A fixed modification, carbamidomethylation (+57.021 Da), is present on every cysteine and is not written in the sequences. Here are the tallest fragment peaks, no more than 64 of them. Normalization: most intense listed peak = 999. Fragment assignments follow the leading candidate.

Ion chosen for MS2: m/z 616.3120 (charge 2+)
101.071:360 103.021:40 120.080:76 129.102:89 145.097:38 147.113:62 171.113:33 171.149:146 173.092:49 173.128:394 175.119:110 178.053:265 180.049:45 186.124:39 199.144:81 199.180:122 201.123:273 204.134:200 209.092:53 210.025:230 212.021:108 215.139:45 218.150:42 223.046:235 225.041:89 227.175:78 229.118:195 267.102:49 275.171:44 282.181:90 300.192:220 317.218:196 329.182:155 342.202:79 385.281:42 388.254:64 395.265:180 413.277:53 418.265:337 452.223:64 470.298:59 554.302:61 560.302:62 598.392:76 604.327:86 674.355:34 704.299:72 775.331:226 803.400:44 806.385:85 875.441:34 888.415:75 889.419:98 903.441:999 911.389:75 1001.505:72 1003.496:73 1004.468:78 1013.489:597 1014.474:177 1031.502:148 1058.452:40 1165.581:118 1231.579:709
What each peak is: 147.113: y1; 218.150: y2; 275.171: y3; 388.254: y4; 604.327: y6; 806.385: y8; 903.441: y9; 452.223: y9++; 1031.502: y10; 201.123: b2; 329.182: b3; 1014.474: b10; 129.102: y1-H2O; 1013.489: y10-H2O; 173.128: a2; 101.071: imm(Q)
Putative IDs:
* SIQPSDTDLGAK [0.99]
Modifications: none
Elemental formula: C51H86N14O21
Calculated mass: 1230.6092 Da
Matched intensity: 40%
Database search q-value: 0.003
Measured neutral mass: 1230.609 Da
Peptide ends: one end was not made by the enzyme

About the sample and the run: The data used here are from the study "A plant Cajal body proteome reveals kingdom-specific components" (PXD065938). Species: Nicotiana benthamiana. Recorded for this sample: material: leaf nuclear fractions and isolated Cajal bodies; extract: fluorescence-activated sorted nuclei and particles, crosslink reversed; method: label-free, Orbitrap Exploris 480, top20 HCD; pooled peak list. Cleaved with trypsin. The software merged each recognised isotope cluster into one peak at charge 1.